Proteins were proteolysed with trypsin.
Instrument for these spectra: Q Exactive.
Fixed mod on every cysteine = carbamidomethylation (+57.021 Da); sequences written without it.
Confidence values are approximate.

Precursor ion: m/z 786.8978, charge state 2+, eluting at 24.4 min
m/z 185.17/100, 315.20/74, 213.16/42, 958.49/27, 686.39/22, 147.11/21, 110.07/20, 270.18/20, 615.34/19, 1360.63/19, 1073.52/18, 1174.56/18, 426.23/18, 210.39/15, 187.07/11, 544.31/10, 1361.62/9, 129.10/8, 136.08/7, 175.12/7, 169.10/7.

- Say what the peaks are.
  147.11 = y1, 315.20 = y3, 544.31 = y5, 615.34 = y6, 686.39 = y7, 958.49 = y10, 1073.52 = y11, 1174.56 = y12, 1360.63 = y14, 213.16 = b2, 270.18 = b3, 129.10 = y1-H2O, 426.23 = y4-NH3, 185.17 = a2, 169.10 = internal PA, 187.07 = internal GE

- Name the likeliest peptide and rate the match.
  LVGETDGNTAATQPAK (almost certain, 99%)

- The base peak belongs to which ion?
  The ion a2 accounts for m/z 185.17: the first 2 residues (LV), charge 1+, minus CO.

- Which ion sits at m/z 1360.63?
  Peak at m/z 1360.63, assigned y14: the last 14 residues (GETDGNTAATQPAK), charge 1+.

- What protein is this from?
  mRNA (guanine-N(7))-methyltransferase (BN1205_020250, B9Q401), residues 435 to 450.

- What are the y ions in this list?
  y1, y3, y5, y6, y7, y10, y11, y12 and y14.